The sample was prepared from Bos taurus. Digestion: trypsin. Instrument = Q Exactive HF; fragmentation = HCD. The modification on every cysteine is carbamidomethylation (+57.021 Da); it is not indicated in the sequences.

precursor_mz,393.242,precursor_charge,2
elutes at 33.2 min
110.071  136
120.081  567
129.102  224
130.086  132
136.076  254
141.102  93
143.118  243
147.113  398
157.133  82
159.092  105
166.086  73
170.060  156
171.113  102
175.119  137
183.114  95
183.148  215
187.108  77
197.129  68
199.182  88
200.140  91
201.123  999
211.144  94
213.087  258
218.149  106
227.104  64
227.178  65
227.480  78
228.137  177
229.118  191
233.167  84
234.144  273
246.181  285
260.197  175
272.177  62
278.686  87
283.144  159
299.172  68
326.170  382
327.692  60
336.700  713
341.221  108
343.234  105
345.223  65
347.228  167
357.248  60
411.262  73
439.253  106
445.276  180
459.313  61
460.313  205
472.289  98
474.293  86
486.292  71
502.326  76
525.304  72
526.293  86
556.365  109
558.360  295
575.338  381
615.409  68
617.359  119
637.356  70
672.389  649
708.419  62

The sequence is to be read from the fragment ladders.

With m/z 393.242 and charge 2+, the precursor has a neutral mass of 784.469 Da.

Reading the y ions from the C-terminus, with water plus a proton (19.018) as the start:
y1 147.113: +128.095 = K
y2 234.144: +87.031 = S
y3 347.228: +113.084 = L/I
y4 460.313: +113.085 = L/I
y5 575.338: +115.025 = D
y6 672.389: +97.051 = P
Last y ion to MH+: 113.09 = L/I

b ions read from the N-terminal end; the starting point is a proton (1.007):
b2 211.144: +210.137 = a gap that could be L/I + P
b3 326.170: +115.026 = D
b4 439.253: +113.083 = L/I
Final b -> MH+ less water: 328.21 = a gap, not read here

The assignment is LPDLLSK, and calculation gives its mass as 784.469 Da. The ladders do not distinguish L from I.

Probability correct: 99%
Peak labels:
  147.113 y1
  234.144 y2
  347.228 y3
  460.313 y4
  575.338 y5
  672.389 y6
  336.700 y6²⁺
  211.144 b2
  326.170 b3
  439.253 b4
  129.102 y1-H2O
  130.086 y1-NH3
  327.692 y6-H2O²⁺
  183.148 a2
  411.262 a4